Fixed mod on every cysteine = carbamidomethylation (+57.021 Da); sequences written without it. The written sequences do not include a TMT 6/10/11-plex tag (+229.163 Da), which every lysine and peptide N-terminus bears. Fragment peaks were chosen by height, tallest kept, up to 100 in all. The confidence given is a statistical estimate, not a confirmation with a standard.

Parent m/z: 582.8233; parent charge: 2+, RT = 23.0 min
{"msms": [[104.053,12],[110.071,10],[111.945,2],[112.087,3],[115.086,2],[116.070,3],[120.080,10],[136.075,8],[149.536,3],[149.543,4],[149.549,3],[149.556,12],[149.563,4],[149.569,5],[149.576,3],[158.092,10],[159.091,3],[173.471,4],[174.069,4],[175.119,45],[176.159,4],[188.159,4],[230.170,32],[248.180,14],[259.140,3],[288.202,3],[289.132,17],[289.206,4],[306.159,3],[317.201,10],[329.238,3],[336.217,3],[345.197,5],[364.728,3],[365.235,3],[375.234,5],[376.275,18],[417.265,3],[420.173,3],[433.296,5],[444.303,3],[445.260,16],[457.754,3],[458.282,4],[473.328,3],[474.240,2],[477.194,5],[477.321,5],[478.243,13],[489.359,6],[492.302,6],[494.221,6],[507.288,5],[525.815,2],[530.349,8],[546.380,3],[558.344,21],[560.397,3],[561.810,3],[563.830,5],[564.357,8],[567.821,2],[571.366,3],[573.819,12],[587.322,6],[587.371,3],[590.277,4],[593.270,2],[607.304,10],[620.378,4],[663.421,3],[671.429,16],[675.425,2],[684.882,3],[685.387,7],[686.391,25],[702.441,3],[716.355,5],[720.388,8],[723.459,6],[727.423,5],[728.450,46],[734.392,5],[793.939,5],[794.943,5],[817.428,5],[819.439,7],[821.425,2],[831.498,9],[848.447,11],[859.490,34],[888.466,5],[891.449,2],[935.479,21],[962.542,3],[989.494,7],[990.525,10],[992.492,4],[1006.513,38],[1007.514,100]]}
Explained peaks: b5 at 728.45 | y1 at 175.12 | b6 at 859.49 | whole tag at 230.17 | b3 at 558.34 | y2-NH3 at 289.13 | b2 at 445.26 | b4 at 671.43 | immonium M at 104.05 | prec-H2O^2 at 573.82 | y7 at 848.45 | y5 at 607.30 | b7 at 990.53 | y1-NH3 at 158.09 | b1 at 317.20 | a6 at 831.50 | y6 at 720.39 | a3 at 530.35 | y4 at 494.22 | y4-NH3 at 477.19 | y5-NH3 at 590.28 | a1 at 289.21 | immonium R-NH3 at 112.09 | y2 at 306.16 | a2 at 417.27 | y3-NH3 at 420.17
What it could be:
1. SQILGMMR - 99%
Modified residues: only the fixed ones
Chemical formula: C46[13C]4H90N13[15N]O13S2
Calculated monoisotopic mass: 1163.6358 Da
Matched intensity: 41%
Backbone bonds with an ion: 7 of 7
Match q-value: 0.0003
Protein: Uncharacterized protein (CTHT_0069290, G0SHA3)
Residues: 182-189
Protein's organism: Chaetomium thermophilum
Neutral mass: 1163.632 Da
Order not shown by the fragments: none

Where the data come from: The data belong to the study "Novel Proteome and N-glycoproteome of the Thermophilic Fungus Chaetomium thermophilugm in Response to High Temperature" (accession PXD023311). This one is from Thermochaetoides thermophila. Digestion was done with trypsin. Instrument: Q Exactive Plus, HCD.